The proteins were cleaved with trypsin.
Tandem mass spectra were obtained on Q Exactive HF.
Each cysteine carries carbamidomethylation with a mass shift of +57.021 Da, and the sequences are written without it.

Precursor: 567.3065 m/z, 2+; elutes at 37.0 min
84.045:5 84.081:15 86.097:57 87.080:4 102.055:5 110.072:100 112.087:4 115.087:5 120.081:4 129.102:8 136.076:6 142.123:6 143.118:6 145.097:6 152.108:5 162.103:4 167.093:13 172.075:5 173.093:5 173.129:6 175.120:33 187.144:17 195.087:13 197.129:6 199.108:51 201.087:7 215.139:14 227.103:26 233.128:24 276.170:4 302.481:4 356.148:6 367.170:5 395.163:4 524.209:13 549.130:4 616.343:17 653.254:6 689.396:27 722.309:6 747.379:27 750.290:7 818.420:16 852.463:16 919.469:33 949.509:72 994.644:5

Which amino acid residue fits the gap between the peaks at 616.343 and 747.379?
The separation is 131.036, consistent with methionine (M) at residue mass 131.040.

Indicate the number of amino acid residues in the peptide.
Length: 10 residues.

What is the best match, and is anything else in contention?
LTTAMEQIAR (confidence 90%)

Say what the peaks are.
y1 = 175.120, y5 = 616.343, y6 = 747.379, y7 = 818.420, y8 = 919.469, b2 = 215.139, b2-H2O = 197.129, a2 = 187.144, immonium E-H2O = 84.045, immonium L/I = 86.097, immonium E = 102.055, immonium R-NH3 = 112.087

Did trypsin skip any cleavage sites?
Zero.

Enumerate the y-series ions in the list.
y1, y5, y6, y7 and y8.

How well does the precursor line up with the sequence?
The expected m/z is 567.3028, making the error +6.5 ppm.

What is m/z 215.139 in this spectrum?
m/z 215.139 is assigned as b2, that is, the first 2 residues (LT), charge 1+.